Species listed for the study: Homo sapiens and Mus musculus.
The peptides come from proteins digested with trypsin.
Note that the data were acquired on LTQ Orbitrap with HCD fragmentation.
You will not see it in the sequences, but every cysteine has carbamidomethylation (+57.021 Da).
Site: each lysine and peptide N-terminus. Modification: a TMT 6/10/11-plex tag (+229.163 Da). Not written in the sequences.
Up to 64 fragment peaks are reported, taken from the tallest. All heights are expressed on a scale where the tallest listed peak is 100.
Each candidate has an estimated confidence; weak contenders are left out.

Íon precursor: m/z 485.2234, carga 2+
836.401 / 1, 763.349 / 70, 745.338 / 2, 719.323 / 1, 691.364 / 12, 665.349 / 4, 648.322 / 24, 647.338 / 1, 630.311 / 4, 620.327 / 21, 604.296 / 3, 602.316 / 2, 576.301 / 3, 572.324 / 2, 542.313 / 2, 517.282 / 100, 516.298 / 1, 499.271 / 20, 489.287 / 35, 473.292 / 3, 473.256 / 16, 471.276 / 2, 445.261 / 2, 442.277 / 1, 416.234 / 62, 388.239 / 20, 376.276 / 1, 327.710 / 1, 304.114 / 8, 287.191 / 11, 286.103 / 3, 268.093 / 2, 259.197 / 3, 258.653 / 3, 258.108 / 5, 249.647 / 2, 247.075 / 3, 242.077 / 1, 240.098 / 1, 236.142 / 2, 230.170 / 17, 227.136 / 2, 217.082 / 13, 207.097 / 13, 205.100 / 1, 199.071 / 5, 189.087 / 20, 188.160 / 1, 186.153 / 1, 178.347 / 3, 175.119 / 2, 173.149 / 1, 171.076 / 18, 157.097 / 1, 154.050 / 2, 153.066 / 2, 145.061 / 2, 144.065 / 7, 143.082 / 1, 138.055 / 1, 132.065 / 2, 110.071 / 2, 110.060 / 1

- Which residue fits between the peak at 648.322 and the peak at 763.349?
  They sit 115.027 apart, and that matches aspartate (D) (residue mass 115.027).

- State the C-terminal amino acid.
  That is serine (S).

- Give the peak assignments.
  {"207.097": "y2", "287.191": "b1", "416.234": "b2", "517.282": "b3", "648.322": "b4", "763.349": "b5", "189.087": "y2-H2O", "304.114": "y3-H2O", "499.271": "b3-H2O", "630.311": "b4-H2O", "745.338": "b5-H2O", "259.197": "a1", "388.239": "a2", "489.287": "a3", "620.327": "a4", "199.071": "internal-DT-H2O", "217.082": "internal-DT", "247.075": "internal-MD", "230.170": "intact tag"}

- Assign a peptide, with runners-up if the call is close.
  1. GETMDTS, 90%

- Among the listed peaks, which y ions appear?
  y2.